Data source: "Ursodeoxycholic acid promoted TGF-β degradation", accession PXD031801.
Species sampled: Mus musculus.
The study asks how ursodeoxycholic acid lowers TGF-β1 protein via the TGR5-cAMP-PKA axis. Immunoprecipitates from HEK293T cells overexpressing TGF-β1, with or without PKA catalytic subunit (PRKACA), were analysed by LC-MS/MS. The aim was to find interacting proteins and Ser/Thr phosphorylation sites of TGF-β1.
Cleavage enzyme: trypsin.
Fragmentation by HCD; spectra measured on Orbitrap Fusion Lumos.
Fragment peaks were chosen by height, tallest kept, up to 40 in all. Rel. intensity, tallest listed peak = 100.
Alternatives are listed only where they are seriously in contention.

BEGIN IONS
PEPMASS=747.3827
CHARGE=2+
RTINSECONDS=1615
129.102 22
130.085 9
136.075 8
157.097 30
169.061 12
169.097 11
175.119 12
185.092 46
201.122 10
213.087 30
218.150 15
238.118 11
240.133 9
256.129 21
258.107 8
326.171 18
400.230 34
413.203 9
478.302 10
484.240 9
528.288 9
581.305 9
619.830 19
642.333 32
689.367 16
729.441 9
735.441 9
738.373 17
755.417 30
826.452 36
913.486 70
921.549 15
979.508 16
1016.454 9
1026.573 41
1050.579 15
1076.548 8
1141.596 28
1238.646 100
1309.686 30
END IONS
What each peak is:
y1-H2O 129.10
y1-NH3 130.09
b2-H2O 169.06
y2-NH3 201.12
y2 218.15
y4 478.30
y10-NH3++ 581.31
y6 735.44
p-H2O++ 738.37
y8 921.55
b9 1016.45
y9 1050.58
Possible sequences:
#1 [Acetyl]-GSEQESVKEFLAK (confidence 0.35)